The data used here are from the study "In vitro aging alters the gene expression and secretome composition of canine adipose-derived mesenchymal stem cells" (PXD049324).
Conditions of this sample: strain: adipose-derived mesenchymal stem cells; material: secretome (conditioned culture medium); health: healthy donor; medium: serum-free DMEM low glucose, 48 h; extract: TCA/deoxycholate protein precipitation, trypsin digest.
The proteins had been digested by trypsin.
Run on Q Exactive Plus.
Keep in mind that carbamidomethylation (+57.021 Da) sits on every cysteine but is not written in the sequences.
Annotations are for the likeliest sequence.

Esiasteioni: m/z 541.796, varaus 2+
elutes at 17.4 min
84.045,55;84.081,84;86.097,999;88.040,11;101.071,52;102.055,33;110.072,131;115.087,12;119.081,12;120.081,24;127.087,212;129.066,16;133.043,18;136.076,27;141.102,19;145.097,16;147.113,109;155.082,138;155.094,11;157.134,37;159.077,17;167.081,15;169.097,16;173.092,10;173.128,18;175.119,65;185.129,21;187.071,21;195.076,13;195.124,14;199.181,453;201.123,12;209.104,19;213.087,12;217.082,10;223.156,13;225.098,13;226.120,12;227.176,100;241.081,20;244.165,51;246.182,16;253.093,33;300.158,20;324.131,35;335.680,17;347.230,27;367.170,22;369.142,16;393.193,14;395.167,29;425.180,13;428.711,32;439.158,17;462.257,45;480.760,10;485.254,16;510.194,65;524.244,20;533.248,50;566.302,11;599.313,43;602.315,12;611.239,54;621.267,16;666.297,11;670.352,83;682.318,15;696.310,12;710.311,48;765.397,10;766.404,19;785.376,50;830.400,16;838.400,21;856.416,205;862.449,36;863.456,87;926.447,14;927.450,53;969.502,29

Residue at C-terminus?
K, that is, lysine.

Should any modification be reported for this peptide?
No modification to report.

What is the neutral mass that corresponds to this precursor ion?
1081.577 Da, calculated as (m/z − 1.00728) × 2.

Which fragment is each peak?
147.113,y(1) +K
246.182,y(2) +V
347.230,y(3) +T
462.257,y(4) +D
599.313,y(5) +H
300.158,y(5)^2+
670.352,y(6) +A
335.680,y(6)^2+
785.376,y(7) +D
393.193,y(7)^2+
856.416,y(8) +A
428.711,y(8)^2+
969.502,y(9) +I
485.254,y(9)^2+
227.176,b(2) +II
838.400,y(8)-18
199.181,a(2)
157.134,int IA-28
159.077,int AD-28
173.128,int TV-28
185.129,int IA
187.071,int AD
201.123,int TV
209.104,int AH
217.082,int DT
225.098,int HD-28
253.093,int HD
324.131,int DAH
395.167,int ADAH
425.180,int AHDT
439.158,int DAHD
84.081,immonium K-17
86.097,immonium L/I
88.040,immonium D
110.072,immonium H

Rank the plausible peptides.
1. IIADAHDTVK [almost certain, 99%]

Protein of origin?
Laminin subunit alpha-2 (LAMA2, A0A8P0SPP3), residues 2088 to 2097.